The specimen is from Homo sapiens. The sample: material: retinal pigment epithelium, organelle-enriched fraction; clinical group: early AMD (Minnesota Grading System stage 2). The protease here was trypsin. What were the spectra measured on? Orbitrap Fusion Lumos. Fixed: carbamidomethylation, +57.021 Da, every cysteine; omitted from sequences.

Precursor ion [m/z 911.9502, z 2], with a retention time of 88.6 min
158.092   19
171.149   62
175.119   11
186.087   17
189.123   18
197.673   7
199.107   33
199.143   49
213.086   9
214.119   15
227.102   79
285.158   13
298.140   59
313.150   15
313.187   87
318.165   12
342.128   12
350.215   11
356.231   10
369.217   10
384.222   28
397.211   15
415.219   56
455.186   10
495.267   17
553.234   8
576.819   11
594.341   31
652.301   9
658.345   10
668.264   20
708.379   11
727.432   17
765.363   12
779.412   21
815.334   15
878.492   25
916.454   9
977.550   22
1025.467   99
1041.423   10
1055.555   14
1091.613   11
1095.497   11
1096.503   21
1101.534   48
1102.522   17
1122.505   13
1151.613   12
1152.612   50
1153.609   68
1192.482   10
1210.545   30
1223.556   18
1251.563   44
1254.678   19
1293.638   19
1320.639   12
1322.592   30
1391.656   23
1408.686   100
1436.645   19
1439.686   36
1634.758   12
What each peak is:
y2+	189.123
y3+	318.165
y4+	415.219
y13+	1439.686
b2+	199.143
b3+	313.187
b4+	384.222
b8+	878.492
b9+	977.550
b10+	1091.613
b12+	1293.638
b13+	1408.686
b15+	1634.758
y4-H2O+	397.211
b13-NH3+	1391.656
a2+	171.149
a4+	356.231
internal-VNA	285.158
internal-PEA	298.140
internal-DPE	342.128
internal-PIFH	495.267
internal-PIFHV	594.341
internal-PIFHVN	708.379
Proposed sequence: VVNAPIFHVNSDDPEAV - 0.99
PTMs: none | Elemental formula: C81H123N21O27 | Theoretical neutral mass: 1821.8897 Da | Error: -2.1 ppm | Intensity explained: 44% | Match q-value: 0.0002 | From protein: 2-oxoglutarate dehydrogenase complex component E1 (OGDH, Q02218) | Residues: 467-483 | Peptide ends: one end was not made by the enzyme | Order not shown by the fragments: P5-H8, S11-D12, A16-V17